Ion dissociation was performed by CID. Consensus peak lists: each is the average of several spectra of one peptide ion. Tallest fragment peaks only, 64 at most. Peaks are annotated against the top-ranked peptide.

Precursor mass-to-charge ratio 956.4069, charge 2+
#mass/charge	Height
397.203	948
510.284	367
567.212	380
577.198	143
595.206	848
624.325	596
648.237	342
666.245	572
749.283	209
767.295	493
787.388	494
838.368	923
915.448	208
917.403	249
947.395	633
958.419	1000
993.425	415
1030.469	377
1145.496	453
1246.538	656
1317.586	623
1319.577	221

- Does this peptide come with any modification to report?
  The answer is no.

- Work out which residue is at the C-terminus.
  Lysine, symbol K.

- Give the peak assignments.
  y3	397.203
y4	510.284
y5	624.325
y6	787.388
y7	915.448
y8	1030.469
y9	1145.496
y10	1246.538
y11	1317.586
b6	595.206
b7	666.245
b8	767.295
b6-H2O	577.198
b7-H2O	648.237
b8-H2O	749.283
a6	567.212
prec-H2O^2	947.395

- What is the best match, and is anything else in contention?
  {"GMDSGFATDDQYNIYSK": "99%"}

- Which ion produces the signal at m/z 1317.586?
  m/z 1317.586 is y11: the last 11 residues (ATDDQYNIYSK), charge 1+.

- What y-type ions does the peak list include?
  y3, y4, y5, y6, y7, y8, y9, y10 and y11.

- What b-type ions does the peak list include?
  b6, b7 and b8.